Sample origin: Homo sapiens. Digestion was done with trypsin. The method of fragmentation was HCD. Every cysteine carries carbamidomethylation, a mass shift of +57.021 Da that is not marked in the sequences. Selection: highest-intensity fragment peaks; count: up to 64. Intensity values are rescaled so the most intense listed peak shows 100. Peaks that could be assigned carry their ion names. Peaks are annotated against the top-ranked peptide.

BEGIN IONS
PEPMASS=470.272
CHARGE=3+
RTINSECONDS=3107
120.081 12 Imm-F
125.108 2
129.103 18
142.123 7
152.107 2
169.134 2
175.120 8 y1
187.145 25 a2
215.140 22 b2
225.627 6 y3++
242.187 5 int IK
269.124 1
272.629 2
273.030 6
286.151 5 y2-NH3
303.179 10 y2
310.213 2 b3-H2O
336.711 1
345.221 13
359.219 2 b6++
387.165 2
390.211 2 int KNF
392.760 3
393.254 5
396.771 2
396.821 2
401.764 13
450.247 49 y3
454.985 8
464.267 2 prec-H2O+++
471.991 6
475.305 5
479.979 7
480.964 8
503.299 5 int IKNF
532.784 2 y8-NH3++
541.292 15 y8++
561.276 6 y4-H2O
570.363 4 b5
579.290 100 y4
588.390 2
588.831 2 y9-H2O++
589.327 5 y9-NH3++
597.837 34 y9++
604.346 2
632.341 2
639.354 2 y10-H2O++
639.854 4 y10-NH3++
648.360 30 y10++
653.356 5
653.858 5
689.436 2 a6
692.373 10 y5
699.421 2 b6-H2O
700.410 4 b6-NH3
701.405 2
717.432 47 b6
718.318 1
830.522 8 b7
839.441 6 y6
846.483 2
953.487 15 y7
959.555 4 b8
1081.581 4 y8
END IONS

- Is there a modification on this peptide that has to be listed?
  None.

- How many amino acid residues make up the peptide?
  Residue count: 11.

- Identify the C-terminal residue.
  R = arginine.

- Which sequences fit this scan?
  LTIKNFLEFQR
Confidence: 99%